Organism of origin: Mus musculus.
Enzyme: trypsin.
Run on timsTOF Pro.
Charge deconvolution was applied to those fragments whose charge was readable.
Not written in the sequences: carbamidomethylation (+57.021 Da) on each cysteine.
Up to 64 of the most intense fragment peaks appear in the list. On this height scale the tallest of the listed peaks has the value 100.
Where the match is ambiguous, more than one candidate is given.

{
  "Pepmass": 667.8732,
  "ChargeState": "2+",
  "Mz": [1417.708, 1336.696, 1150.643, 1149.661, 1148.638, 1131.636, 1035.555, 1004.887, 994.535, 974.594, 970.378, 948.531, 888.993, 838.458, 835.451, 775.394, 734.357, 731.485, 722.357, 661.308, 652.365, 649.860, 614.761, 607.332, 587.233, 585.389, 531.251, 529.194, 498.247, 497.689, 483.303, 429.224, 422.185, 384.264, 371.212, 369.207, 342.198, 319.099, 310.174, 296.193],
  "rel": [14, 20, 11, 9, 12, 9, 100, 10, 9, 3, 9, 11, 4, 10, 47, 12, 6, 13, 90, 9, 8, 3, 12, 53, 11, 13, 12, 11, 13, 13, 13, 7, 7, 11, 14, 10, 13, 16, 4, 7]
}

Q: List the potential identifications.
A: SVLSILDWFVR
Certainty: high

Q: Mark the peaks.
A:
* 607.332 = y4
* 722.357 = y5
* 948.531 = y7
* 1035.555 = y8
* 1148.638 = y9
* 369.207 = b4-H2O
* 342.198 = internal-ILD

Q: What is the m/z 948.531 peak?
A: The ion observed at m/z 948.531 is y7. It represents the last 7 residues (ILDWFVR), charge 1+.

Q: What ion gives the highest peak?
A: It is y8 at m/z 1035.555: the last 8 residues (SILDWFVR), charge 1+.

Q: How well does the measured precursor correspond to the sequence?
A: Theory gives m/z 667.8770; the error is then -5.7 ppm.

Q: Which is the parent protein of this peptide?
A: Alpha-N-acetylgalactosaminidase (Naga, Q9QWR8), residues 224 to 234.